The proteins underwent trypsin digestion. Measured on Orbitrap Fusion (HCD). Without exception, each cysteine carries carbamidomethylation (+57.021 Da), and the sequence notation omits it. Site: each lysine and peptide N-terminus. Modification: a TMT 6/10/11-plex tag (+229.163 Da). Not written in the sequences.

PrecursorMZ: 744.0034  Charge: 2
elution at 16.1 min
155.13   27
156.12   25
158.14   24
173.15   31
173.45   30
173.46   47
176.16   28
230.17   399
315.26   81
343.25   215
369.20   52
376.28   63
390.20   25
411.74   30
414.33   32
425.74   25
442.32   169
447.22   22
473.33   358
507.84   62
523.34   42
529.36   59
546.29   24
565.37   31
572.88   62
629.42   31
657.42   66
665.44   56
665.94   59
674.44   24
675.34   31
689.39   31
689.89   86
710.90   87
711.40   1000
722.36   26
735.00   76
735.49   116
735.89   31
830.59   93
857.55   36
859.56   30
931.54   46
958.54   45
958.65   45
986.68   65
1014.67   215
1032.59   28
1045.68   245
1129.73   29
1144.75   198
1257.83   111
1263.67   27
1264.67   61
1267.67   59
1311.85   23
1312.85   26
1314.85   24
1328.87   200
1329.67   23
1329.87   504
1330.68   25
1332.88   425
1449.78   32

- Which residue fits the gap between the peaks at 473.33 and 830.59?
  Here the gap is 357.26, a match for lysine (K) with a TMT 6/10/11-plex tag with its residue mass of 357.26.

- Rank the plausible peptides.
  LVSQKPK 99%

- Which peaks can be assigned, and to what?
  cleaved tag	230.17
a1	315.26
b1	343.25
y1	376.28
a2	414.33
b2	442.32
y2	473.33
b5^2+	507.84
y5^2+	523.34
b3	529.36
y6^2+	572.88
a4	629.42
b4	657.42
p-18^2+	735.00
p-17^2+	735.49
y3	830.59
y4	958.65
a5	986.68
b5	1014.67
y5	1045.68
y6	1144.75